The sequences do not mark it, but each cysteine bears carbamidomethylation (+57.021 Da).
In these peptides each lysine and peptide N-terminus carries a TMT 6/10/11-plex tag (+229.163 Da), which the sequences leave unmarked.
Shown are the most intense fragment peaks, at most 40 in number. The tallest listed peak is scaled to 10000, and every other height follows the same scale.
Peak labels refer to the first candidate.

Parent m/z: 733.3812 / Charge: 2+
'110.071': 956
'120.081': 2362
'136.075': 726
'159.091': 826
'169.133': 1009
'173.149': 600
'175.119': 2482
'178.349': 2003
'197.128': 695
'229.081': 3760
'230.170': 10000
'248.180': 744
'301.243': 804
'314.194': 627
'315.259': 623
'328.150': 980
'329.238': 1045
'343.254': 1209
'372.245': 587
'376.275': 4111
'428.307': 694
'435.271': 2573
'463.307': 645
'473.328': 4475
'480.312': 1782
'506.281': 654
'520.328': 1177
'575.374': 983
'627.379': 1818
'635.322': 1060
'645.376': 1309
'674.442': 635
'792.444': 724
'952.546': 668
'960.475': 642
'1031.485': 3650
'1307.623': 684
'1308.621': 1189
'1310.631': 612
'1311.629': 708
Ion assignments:
175.119 y1+ +R
435.271 y3+ +LF
960.475 y8+
506.281 b2+ +FE
635.322 b3+ +E
1031.485 b7+
120.081 F immonium
230.170 cleaved tag
First choice: FEELN[Ammonia-loss]ADLFR [very low]
Measured neutral mass: 1464.748 Da

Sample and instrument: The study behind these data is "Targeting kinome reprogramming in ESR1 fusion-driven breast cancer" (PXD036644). Organisms in this study: Homo sapiens and Mus musculus. Sample conditions: material: patient-derived xenograft tumor; clinical group: ER-positive breast cancer; fraction: 05. Peptides were produced with trypsin as the protease. Tandem mass spectra were obtained on LTQ Orbitrap by means of HCD fragmentation.